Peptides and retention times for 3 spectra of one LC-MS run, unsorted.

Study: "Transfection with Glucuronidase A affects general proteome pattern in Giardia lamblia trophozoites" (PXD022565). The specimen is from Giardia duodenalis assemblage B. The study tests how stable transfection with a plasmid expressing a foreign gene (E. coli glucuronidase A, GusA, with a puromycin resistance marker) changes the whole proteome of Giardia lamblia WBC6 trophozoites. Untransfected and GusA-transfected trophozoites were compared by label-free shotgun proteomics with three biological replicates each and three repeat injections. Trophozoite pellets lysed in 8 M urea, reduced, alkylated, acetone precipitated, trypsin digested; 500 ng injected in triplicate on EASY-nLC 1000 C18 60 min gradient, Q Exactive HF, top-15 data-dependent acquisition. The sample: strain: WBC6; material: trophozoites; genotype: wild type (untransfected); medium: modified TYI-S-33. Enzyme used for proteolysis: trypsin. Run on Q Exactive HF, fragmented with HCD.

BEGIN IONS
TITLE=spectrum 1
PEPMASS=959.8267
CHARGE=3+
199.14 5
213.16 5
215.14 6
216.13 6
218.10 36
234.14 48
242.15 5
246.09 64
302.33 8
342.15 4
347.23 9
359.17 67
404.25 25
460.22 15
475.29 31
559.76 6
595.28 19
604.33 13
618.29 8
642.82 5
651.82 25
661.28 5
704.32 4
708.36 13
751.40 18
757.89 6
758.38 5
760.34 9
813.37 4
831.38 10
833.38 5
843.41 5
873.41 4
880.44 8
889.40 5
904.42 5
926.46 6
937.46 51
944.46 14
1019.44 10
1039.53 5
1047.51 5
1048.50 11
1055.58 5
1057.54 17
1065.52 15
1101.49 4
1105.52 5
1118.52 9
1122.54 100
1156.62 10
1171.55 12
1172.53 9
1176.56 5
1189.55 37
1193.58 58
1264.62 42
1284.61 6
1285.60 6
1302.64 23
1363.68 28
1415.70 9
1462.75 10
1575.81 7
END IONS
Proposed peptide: NMITGTSQADVAILVVAAGQGEFEAGISK, 99%
Marked peaks:
199.14 internal VV
213.16 internal LV
215.14 internal IT
216.13 y2-H2O
218.10 a2
234.14 y2
242.15 internal VAA
246.09 b2
342.15 b3-NH3
347.23 y3
359.17 b3
404.25 y4
460.22 b4
475.29 y5
604.33 y6
618.29 b6
751.40 y7
833.38 b8
880.44 y8
904.42 b9
937.46 y9
1019.44 b10
1047.51 y10-H2O
1048.50 y10-NH3
1065.52 y10
1101.49 b11-NH3
1105.52 y11-NH3
1118.52 b11
1122.54 y11
1171.55 b12-H2O
1172.53 b12-NH3
1176.56 y12-NH3
1189.55 b12
1193.58 y12
1264.62 y13
1284.61 b13-H2O
1285.60 b13-NH3
1302.64 b13
1363.68 y14
1415.70 b14
1462.75 y15
tR = 61.8 min

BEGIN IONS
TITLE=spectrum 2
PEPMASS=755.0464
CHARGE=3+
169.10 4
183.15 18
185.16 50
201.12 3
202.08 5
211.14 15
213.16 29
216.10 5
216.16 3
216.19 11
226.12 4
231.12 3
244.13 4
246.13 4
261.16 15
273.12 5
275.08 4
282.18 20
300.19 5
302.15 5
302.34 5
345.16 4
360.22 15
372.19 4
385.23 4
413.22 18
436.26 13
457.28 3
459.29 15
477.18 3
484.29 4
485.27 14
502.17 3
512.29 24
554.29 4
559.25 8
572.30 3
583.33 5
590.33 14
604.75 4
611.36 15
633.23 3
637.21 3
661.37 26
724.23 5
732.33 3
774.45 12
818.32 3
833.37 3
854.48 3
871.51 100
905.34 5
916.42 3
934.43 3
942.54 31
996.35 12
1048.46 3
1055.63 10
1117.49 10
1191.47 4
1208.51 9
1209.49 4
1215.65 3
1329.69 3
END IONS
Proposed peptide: VISNASC[Carbamidomethyl]TTNC[Carbamidomethyl]LAPLAMVVNK, 99%
Marked peaks:
169.10 internal AP
183.15 internal PL-CO
185.16 a2
201.12 internal IS
202.08 internal SN
211.14 internal PL
213.16 b2
216.10 internal TN
231.12 internal MV
244.13 y2-NH3
261.16 y2
273.12 internal SNA
275.08 internal NC[Carbamidomethyl]
282.18 b3-H2O
300.19 b3
302.15 internal AMV
345.16 internal C[Carbamidomethyl]LA
360.22 y3
413.22 internal PLAM
436.26 y8++
457.28 a5
459.29 y4
477.18 internal C[Carbamidomethyl]TTN
485.27 b5
512.29 internal PLAMV
554.29 b6-H2O
572.30 b6
590.33 y5
611.36 internal PLAMVV
661.37 y6
732.33 b7
774.45 y7
833.37 b8
854.48 y8-NH3
871.51 y8
916.42 b9-H2O
934.43 b9
942.54 y9
1048.46 b10
1055.63 y10
1191.47 b11-NH3
1208.51 b11
1215.65 y11
1329.69 y12
tR = 46.2 min

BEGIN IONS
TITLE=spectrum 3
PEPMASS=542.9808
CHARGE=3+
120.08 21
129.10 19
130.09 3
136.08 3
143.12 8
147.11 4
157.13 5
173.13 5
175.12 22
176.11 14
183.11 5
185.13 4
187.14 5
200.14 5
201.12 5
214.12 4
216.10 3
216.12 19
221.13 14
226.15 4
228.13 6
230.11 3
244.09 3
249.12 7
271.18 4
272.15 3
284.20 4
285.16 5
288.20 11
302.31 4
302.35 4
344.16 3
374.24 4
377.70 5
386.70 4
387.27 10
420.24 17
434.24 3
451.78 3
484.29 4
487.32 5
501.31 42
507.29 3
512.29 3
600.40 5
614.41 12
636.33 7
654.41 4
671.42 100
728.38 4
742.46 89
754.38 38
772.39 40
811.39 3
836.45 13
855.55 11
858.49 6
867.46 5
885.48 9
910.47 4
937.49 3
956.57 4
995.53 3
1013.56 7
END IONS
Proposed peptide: KATQNAGTIAGLNVLR, 99%
Marked peaks:
157.13 internal IA-CO
175.12 y1
183.11 b2-NH3
185.13 internal IA
200.14 b2
214.12 internal NV
228.13 internal LN
230.11 internal TQ
271.18 y2-NH3
272.15 b5++
285.16 internal GLN
288.20 y2
344.16 internal TQN
377.70 b8-H2O++
386.70 b8++
387.27 y3
434.24 b9-H2O++
484.29 y4-NH3
501.31 y4
614.41 y5
671.42 y6
742.46 y7
754.38 b8-H2O
772.39 b8
855.55 y8
867.46 b9-H2O
885.48 b9
995.53 b11-H2O
tR = 34.3 min